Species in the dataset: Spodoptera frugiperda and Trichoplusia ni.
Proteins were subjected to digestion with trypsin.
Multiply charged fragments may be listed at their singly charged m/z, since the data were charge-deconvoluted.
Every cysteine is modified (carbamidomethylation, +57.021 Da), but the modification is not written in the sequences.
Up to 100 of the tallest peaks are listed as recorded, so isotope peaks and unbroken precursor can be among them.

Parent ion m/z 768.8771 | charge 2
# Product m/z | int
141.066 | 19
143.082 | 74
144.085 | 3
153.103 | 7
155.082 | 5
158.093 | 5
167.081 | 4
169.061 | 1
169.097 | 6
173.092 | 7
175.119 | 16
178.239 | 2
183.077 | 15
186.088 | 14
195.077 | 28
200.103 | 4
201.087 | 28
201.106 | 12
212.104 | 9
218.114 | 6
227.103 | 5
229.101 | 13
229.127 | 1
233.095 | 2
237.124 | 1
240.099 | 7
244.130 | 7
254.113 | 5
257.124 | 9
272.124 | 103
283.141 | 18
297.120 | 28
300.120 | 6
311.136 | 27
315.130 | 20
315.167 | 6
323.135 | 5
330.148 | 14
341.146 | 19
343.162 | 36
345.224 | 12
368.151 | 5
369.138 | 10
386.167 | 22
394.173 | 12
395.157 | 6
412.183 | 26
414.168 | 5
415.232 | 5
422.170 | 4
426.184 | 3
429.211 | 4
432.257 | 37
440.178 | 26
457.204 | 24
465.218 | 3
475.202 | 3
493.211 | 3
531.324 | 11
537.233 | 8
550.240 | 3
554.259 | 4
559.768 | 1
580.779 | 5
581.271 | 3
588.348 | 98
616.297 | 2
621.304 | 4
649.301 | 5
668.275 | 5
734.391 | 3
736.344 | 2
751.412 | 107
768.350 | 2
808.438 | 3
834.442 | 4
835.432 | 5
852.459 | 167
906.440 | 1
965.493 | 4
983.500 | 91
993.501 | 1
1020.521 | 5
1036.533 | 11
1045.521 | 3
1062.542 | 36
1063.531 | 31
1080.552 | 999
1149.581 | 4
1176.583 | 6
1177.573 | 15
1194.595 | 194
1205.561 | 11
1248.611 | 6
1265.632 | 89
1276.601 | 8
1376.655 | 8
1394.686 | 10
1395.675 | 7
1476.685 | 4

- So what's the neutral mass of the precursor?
  (m/z − 1.00728) × 2 = 1535.740 Da.

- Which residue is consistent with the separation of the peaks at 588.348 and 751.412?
  A difference of 163.064 is observed; it matches tyrosine (Y), residue mass 163.063.

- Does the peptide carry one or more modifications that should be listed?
  No, none.

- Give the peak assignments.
  175.119 y1 +R, 345.224 y3 +GL, 432.257 y4 +S, 531.324 y5 +V, 588.348 y6 +G, 751.412 y7 +Y, 852.459 y8 +T, 983.500 y9 +M, 1080.552 y10 +P, 1194.595 y11 +N, 1265.632 y12 +A, 1394.686 y13 +E, 143.082 b2 +AA, 272.124 b3 +E, 343.162 b4 +A, 457.204 b5 +N, 554.259 b6 +P, 158.093 y1-NH3, 415.232 y4-NH3, 734.391 y7-NH3, 834.442 y8-H2O, 835.432 y8-NH3, 965.493 y9-H2O, 1062.542 y10-H2O, 1063.531 y10-NH3, 1176.583 y11-H2O, 1177.573 y11-NH3, 1248.611 y12-NH3, 1376.655 y13-H2O, 254.113 b3-H2O, 440.178 b5-NH3, 537.233 b6-NH3, 668.275 b7-NH3, 244.130 a3, 315.167 a4, 429.211 a5, 173.092 internal-AE-CO, 183.077 internal-AE-H2O, 186.088 internal-AN, 201.087 internal-AE, 201.106 internal-PM-CO, 212.104 internal-NP, 229.101 internal-PM, 233.095 internal-MT, 283.141 internal-ANP, 297.120 internal-EAN-H2O, 315.130 internal-EAN, 330.148 internal-PMT, 386.167 internal-AEAN, 412.183 internal-EANP, 493.211 internal-PMTY, 649.301 internal-PMTYGV, 144.085 b2 M+1

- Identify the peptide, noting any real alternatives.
  * AAEANPMTYGVSGLR (very strong)

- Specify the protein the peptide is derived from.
  V-type proton ATPase subunit S1 (LOC113505484, A0A7E5WTY8, Trichoplusia ni), residues 205 to 219.

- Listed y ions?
  y1, y3, y4, y5, y6, y7, y8, y9, y10, y11, y12 and y13.